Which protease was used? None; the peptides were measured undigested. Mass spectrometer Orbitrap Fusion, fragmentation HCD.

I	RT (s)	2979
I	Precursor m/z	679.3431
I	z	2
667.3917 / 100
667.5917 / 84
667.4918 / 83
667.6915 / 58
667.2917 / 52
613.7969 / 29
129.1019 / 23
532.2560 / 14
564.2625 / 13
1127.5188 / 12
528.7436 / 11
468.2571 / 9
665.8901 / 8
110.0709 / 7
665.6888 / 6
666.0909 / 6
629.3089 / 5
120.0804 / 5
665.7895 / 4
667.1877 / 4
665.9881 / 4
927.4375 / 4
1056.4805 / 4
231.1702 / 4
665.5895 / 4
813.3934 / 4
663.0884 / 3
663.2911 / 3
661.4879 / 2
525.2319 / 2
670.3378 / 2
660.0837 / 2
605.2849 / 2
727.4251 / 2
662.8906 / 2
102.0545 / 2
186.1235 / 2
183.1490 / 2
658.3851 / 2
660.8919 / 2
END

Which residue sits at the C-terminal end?
L/I, leucine or isoleucine.

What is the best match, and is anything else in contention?
* RLM[+15.9949]DPPSNEAVL (99%)

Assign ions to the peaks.
b11++ = 613.7969, b4 = 532.2560, b10++ = 564.2625, b10 = 1127.5188, b9++ = 528.7436, b4-CH4SO = 468.2571, b5 = 629.3089, b8 = 927.4375, b9 = 1056.4805, y2 = 231.1702, b7 = 813.3934, precursor-H2O++ = 670.3378, b11-NH3++ = 605.2849, imm E = 102.0545

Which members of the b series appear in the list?
b4, b5, b7, b8, b9, b10 and b11.

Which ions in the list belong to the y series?
y2.

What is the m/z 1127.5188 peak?
m/z 1127.5188 is labelled b10, which refers to the first 10 residues (RLMDPPSNEA), charge 1+.